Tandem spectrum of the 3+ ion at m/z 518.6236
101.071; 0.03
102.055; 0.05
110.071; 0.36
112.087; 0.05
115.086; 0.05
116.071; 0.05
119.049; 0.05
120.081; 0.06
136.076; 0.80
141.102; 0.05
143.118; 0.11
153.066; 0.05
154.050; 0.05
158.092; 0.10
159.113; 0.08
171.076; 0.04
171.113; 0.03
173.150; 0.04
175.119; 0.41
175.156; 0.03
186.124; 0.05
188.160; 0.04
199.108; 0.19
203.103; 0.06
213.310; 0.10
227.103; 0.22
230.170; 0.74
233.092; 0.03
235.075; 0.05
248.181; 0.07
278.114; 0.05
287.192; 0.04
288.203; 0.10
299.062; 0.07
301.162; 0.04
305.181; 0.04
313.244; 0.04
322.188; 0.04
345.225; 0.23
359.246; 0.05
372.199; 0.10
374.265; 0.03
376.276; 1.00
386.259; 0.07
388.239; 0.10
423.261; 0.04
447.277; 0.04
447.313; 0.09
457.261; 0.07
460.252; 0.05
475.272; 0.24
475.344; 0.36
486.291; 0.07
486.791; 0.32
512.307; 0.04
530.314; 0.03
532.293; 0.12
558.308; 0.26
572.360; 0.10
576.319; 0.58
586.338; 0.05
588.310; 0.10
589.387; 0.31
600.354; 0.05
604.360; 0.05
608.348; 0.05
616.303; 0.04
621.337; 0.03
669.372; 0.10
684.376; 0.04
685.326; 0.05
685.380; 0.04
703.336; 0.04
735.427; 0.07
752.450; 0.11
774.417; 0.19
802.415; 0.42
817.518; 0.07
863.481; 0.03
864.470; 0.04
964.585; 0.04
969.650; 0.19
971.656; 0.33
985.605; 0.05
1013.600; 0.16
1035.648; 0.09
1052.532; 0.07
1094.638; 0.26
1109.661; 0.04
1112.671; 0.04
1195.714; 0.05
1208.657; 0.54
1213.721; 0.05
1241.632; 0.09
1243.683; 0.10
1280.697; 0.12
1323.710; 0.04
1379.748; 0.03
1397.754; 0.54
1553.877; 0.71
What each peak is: 102.055 = imm. E, 136.076 = imm. Y, 230.170 = tag ion, 287.192 = b1, 359.246 = y1-NH3, 376.276 = y1, 388.239 = b2, 447.277 = a3, 457.261 = b3-H2O, 475.272 = b3, 475.344 = y2, 558.308 = b4-H2O, 572.360 = y3-NH3, 576.319 = b4, 589.387 = y3, 735.427 = y4-NH3, 752.450 = y4, 774.417 = a6, 802.415 = b6, 863.481 = y5-H2O, 864.470 = y5-NH3
Proposed sequence: (tmt)-GTSTPEYNVK(tmt)
Confidence: confident
Other possibilities: none
Mods: a TMT 6/10/11-plex tag on the N-terminus and a TMT 6/10/11-plex tag on K10
Molecular formula: C63[13C]8H114N14[15N]2O22
Calculated monoisotopic mass: 1552.8503 Da
Precursor mass error: -0.8 ppm
Bonds covered: 8 of 9
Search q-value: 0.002
Protein's organism: Homo sapiens
Stretches of unproven order: P5-E6

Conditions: Source organism: Homo sapiens. Experimental condition: material: esophageal biopsy; multiplexed: Barrett's esophagus, paired adjacent normal and non-Barrett's control biopsies. The digest was prepared with trypsin. The mass spectrometer used for acquisition was Q Exactive HF-X. Fragment peaks have been charge-reduced to 1+ wherever their charge could be determined.